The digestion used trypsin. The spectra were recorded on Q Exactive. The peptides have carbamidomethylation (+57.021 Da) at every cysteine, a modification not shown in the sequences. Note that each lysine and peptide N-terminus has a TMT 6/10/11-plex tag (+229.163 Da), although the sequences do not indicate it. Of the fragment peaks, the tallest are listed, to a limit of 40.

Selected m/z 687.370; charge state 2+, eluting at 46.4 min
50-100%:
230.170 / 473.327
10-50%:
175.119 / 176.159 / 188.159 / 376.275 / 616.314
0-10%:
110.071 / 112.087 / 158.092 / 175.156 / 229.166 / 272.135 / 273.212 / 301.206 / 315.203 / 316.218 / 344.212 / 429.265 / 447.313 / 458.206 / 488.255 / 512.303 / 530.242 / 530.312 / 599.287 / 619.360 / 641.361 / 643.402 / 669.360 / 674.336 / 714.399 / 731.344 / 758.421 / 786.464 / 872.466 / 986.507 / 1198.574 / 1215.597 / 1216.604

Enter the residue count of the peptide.
Residues: 10.

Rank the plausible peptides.
AQTLN[+0.9840]NNVNR (prob. 99%)

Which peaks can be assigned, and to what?
y(1) +R = 175.119, y(5) = 616.314, y(6) +N[+0.9840] = 731.344, b(1) +A = 301.206, b(2) +Q = 429.265, b(3) +T = 530.312, b(4) +L = 643.402, b(5) +N[+0.9840] = 758.421, b(6) +N = 872.466, b(7) +N = 986.507, y(1)-17 = 158.092, y(2)-17 = 272.135, y(5)-17 = 599.287, b(3)-18 = 512.303, a(1) = 273.212, immonium R-17 = 112.087, cleaved tag = 230.170

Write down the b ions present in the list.
b1, b2, b3, b4, b5, b6 and b7.

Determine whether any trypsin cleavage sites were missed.
No missed cleavages.